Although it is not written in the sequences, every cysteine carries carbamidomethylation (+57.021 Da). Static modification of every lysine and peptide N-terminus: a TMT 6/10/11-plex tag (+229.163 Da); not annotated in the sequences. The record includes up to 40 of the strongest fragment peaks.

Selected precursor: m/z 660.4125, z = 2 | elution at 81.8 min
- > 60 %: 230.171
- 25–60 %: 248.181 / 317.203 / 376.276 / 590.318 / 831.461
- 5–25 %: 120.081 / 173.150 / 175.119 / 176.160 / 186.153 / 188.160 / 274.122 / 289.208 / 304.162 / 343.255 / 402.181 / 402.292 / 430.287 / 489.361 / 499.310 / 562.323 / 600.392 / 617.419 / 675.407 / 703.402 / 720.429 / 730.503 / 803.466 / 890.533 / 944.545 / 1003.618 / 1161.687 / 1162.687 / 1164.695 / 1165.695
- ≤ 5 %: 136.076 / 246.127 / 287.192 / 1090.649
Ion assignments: 376.276 is y1 +K; 489.361 is y2 +I; 617.419 is y3 +Q; 730.503 is y4 +I; 890.533 is y5 +C; 1003.618 is y6 +L; 317.203 is b1 +S; 430.287 is b2 +L; 590.318 is b3 +C; 703.402 is b4 +I; 831.461 is b5 +Q; 944.545 is b6 +I; 600.392 is y3-NH3; 289.208 is a1; 402.292 is a2; 562.323 is a3; 675.407 is a4; 803.466 is a5; 246.127 is internal-LC-CO; 274.122 is internal-LC; 402.181 is internal-CIQ; 230.171 is cleaved tag
Potential peptides:
  SLCIQIK (99%)
PTMs: only the fixed ones
Formula: C53[13C]8H108N12[15N]2O15S
Mass error: +4.2 ppm
Bond coverage: 6 of 6
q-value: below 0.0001
Taxon: Mus musculus
Neutral mass: 1318.810 Da
Stretches of unproven order: none

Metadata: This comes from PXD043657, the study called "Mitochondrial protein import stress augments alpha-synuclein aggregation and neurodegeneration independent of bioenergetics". Derived from Mus musculus. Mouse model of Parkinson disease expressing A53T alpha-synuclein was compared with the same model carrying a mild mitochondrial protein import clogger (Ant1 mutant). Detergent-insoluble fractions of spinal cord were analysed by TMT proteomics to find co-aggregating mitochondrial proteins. Recorded for this sample: material: spinal cord, Triton X-100 insoluble fraction; extract: 0.5% Triton X-100 insoluble fraction. The protease used was trypsin. Instrument = Orbitrap Fusion Lumos.